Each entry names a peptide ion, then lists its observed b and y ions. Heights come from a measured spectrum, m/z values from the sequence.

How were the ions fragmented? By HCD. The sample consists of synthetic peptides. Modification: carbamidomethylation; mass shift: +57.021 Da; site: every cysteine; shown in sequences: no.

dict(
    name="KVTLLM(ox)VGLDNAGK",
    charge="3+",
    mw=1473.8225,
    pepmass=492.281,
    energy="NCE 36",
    mass=[147.11,204.13,228.17,275.17,278.20,329.22,351.71,389.21,442.30,504.24,555.39,617.33,674.35,702.42,773.42,858.51],
    intensity=[0.10,0.23,0.03,0.22,0.02,0.07,0.10,0.29,0.40,0.41,1.00,0.23,0.78,0.23,0.33,0.03],
    annotation=["y1","y2","b2","y3","b5 2+","b3","b6 2+","y4","b4","y5","b5","y6","y7","b6","y8","b8"]
)

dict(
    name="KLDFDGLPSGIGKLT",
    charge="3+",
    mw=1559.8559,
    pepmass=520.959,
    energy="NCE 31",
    mass=[120.07,233.15,242.19,357.21,361.24,386.73,418.27,531.35,588.37,619.31,675.40,676.33,772.46,789.41,1030.52],
    intensity=[0.11,0.07,0.02,0.04,0.04,1.00,0.17,0.04,0.21,0.07,0.33,0.39,0.28,0.65,0.03],
    annotation=["y1","y2","b2","b3","y3","y8 2+","y4","y5","y6","b5","y7","b6","y8","b7","b10"]
)

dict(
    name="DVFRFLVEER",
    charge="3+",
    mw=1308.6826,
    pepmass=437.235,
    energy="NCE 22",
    mass=[215.10,266.64,304.16,389.72,433.20,474.77,518.27,532.27,548.30,665.34,778.42,792.43],
    intensity=[0.08,0.02,0.04,0.02,0.14,0.03,0.02,0.16,1.00,0.06,0.06,0.02],
    annotation=["b2","y4 2+","y2","b6 2+","y3","y7 2+","b4","y4","y8 2+","b5","b6","y6"]
)

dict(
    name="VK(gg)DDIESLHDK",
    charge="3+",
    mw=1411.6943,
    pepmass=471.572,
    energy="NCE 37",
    mass=[147.11,200.10,262.14,300.16,342.21,399.20,421.22,457.24,512.28,572.27,599.31,685.35,728.36,814.39,841.44,956.47,1071.50],
    intensity=[0.14,0.05,0.43,0.07,0.14,1.00,0.17,0.08,0.20,0.43,0.77,0.15,0.56,0.03,0.07,0.09,0.13],
    annotation=["y1","y3 2+","y2","y5 2+","b2","y3","y7 2+","b3","y4","b4","y5","b5","y6","b6","y7","y8","y9"]
)

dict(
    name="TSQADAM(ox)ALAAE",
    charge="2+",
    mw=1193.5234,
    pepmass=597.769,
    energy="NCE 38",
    mass=[148.06,189.09,219.10,317.15,388.18,503.21,574.25,721.28,792.32,905.40],
    intensity=[1.00,0.07,0.67,0.04,0.05,0.09,0.18,0.21,0.25,0.02],
    annotation=["y1","b2","y2","b3","b4","b5","b6","b7","b8","b9"]
)

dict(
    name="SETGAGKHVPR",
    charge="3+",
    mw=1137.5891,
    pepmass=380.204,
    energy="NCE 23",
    mass=[186.12,217.08,254.65,272.17,318.13,347.21,371.24,382.73,411.24,461.76,508.30,526.29],
    intensity=[0.01,0.18,0.04,0.05,0.02,0.02,0.03,0.03,0.18,1.00,0.06,0.06],
    annotation=["y3 2+","b2","y4 2+","y2","b3","y6 2+","y3","y7 2+","y8 2+","y9 2+","y4","y10 2+"]
)

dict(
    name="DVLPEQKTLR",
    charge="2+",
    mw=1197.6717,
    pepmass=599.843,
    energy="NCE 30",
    mass=[175.12,215.10,328.19,387.73,389.25,436.25,492.80,517.35,542.33,645.40,774.45,871.50,984.58],
    intensity=[0.03,0.48,0.07,0.01,0.03,1.00,0.36,0.04,0.02,0.10,0.07,1.00,0.10],
    annotation=["y1","b2","b3","y6 2+","y3","y7 2+","y8 2+","y4","y9 2+","y5","y6","y7","y8"]
)

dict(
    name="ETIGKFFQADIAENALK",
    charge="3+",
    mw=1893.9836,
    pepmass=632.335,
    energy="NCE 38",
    mass=[147.11,231.10,260.20,331.23,445.28,574.32,645.36,676.37,758.44,776.41,823.43,873.47,944.50,1072.56,1137.56,1219.63,1366.70],
    intensity=[0.25,0.19,0.30,0.23,0.37,0.34,1.00,0.06,0.32,0.02,0.06,0.31,0.29,0.03,0.02,0.06,0.02],
    annotation=["y1","b2","y2","y3","y4","y5","y6","b6","y7","y14 2+","b7","y8","y9","y10","b10","y11","y12"]
)

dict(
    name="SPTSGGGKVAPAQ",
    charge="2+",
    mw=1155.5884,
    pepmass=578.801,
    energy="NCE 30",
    mass=[147.08,185.09,218.11,286.14,315.17,373.17,386.20,486.76,505.77,535.29,670.39,727.41,771.40,784.43,842.44,871.46,972.51,1010.53],
    intensity=[0.68,0.52,0.16,0.31,1.00,0.12,0.18,0.10,0.11,0.67,0.16,0.35,0.11,0.69,0.58,0.98,0.56,0.29],
    annotation=["y1","b2","y2","b3","y3","b4","y4","y11 2+","b12 2+","y12 2+","y7","y8","b9","y9","b10","y10","y11","b12"]
)

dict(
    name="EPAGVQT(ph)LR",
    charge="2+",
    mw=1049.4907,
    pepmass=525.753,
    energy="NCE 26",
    mass=[175.12,288.20,348.68,377.19,412.70,461.23,469.22,597.28,696.34,753.37,824.40],
    intensity=[0.49,0.39,0.14,0.12,0.19,0.25,0.21,1.00,0.22,0.55,0.57],
    annotation=["y1","y2","y5 2+","y6 2+","y7 2+","y8 2+","y3","y4","y5","y6","y7"]
)

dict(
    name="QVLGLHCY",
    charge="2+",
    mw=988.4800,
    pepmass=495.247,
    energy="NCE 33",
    mass=[182.08,228.13,325.14,341.22,342.11,404.71,479.17,592.25,648.38,649.28,762.36,808.41,861.43],
    intensity=[0.11,0.19,0.01,0.03,0.58,0.19,0.83,0.14,0.02,1.00,0.73,0.02,0.05],
    annotation=["y1","b2","y5 2+","b3","y2","b7 2+","y3","y4","b6","y5","y6","b7","y7"]
)

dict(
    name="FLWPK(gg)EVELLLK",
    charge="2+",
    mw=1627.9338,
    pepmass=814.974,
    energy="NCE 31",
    mass=[147.11,260.20,261.16,373.28,447.24,486.36,543.33,591.86,615.41,684.90,714.48,741.44,843.52,1085.66,1182.71,1368.79,1369.75],
    intensity=[0.07,0.07,0.16,0.02,0.05,0.03,0.03,1.00,0.02,0.89,0.01,0.02,0.06,0.05,0.63,0.08,0.04],
    annotation=["y1","y2","b2","y3","b3","y4","y8 2+","y9 2+","y5","y10 2+","y6","y11 2+","y7","y8","y9","y10","b10"]
)

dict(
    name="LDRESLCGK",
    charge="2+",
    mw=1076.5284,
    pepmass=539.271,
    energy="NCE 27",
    mass=[147.11,204.13,229.12,357.69,364.16,385.22,425.22,437.71,477.25,482.73,514.26,564.28,601.29,693.32,714.38,849.42,874.41,931.43,964.45],
    intensity=[0.25,0.55,0.03,0.02,0.40,0.07,1.00,0.02,0.07,0.09,0.07,0.11,0.11,0.10,0.46,0.02,0.49,0.33,0.03],
    annotation=["y1","y2","b2","b6 2+","y3","b3","y7 2+","b7 2+","y4","y8 2+","b4","y5","b5","y6","b6","y7","b7","b8","y8"]
)